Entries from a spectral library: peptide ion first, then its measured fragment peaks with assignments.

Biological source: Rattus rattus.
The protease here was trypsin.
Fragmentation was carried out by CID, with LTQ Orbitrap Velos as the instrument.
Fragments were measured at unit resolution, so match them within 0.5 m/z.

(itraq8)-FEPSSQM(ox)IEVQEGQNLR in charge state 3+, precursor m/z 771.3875
[402.39,19] <y3>;
[414.02,11];
[452.35,31] <b1>;
[530.31,22] <y4>;
[555.35,18];
[564.45,70] <b7(2+)>;
[570.46,11] <y5-17>;
[581.39,95] <b2>;
[582.36,14] <b2 13C>;
[587.38,100] <y5>;
[588.40,26] <y5 13C>;
[620.93,23] <b8(2+)>;
[685.58,62] <b9(2+)>;
[716.46,83] <y6>;
[717.45,21] <y6 13C>;
[735.12,43] <b10(2+)>;
[789.49,29];
[790.51,13];
[827.50,19] <y7-17>;
[844.56,91] <y7>;
[845.54,38] <y7 13C>;
[863.70,84] <b12(2+)>;
[864.55,19];
[866.72,15] <y15(2+)>;
[888.53,14];
[943.60,44] <y8>;
[944.58,15] <y8 13C>;
[956.37,12] <b14(2+)>;
[980.59,25] <b6>;
[1004.35,12];
[1013.41,19] <b15(2+)>;
[1069.82,66] <b16(2+)>;
[1070.60,18];
[1072.62,30] <y9>;
[1073.70,11] <y9 13C>;
[1127.61,32] <b7>;
[1240.61,18] <b8>;
[1369.64,20] <b9>;
[1468.74,20] <b10>;
[1469.69,16] <b10 13C>
Conf.: confident

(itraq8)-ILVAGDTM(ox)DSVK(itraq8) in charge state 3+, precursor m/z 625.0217
[219.21,5];
[418.36,17] <b1>;
[450.39,9] <y5(2+)>;
[451.37,100] <y1>;
[452.34,11] <y1 13C>;
[478.97,5] <b7-18(2+)>;
[487.96,6] <b7(2+)>;
[500.61,4];
[531.37,17] <b2>;
[550.38,24] <y2>;
[551.45,5] <y2 13C>;
[552.46,9] <b8-18(2+)>;
[587.00,4] <y8(2+)>;
[589.16,4];
[597.79,5];
[630.48,28] <b3>;
[631.47,6] <b3 13C>;
[637.48,11] <y3>;
[644.51,6];
[653.53,34] <b10-18(2+)>;
[662.54,32] <b10(2+)>;
[676.24,5];
[689.01,6];
[694.19,9];
[701.53,21] <b4>;
[703.04,38] <b11-18(2+)>;
[734.47,4] <y4-18>;
[752.50,15] <y4>;
[753.50,4] <y4 13C>;
[758.54,5] <b5>;
[775.37,4];
[776.23,4];
[785.16,20];
[826.18,4];
[827.28,5];
[828.19,11];
[873.60,7] <b6>;
[899.53,4] <y5>;
[974.66,6] <b7>;
[1305.64,4] <b10-18>
Conf.: confident

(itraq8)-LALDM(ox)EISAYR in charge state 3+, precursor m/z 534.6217
[201.13,11];
[305.29,6] <y5(2+)>;
[338.34,9] <y2>;
[382.93,5];
[409.33,10] <y3>;
[418.44,12] <b1>;
[419.95,27];
[432.66,5];
[443.42,6] <y7(2+)>;
[451.42,100];
[452.37,11];
[455.44,36];
[489.39,16] <b2>;
[496.31,48] <y4>;
[497.40,21];
[500.98,8] <y8(2+)>;
[553.93,13] <b7(2+)>;
[564.44,32];
[565.41,5];
[576.47,29];
[588.49,5] <b8-18(2+)>;
[597.50,9] <b8(2+)>;
[602.48,13] <b3>;
[609.39,14] <y5>;
[624.08,7] <b9-18(2+)>;
[649.58,16];
[691.64,8];
[692.66,14];
[693.52,16];
[714.63,5] <b10(2+)>;
[717.50,7] <b4>;
[738.46,7] <y6>;
[739.48,25];
[764.59,11];
[838.54,28];
[839.55,7];
[909.57,8];
[993.61,11] <b6>;
[1038.61,25];
[1039.60,11]
Conf.: confident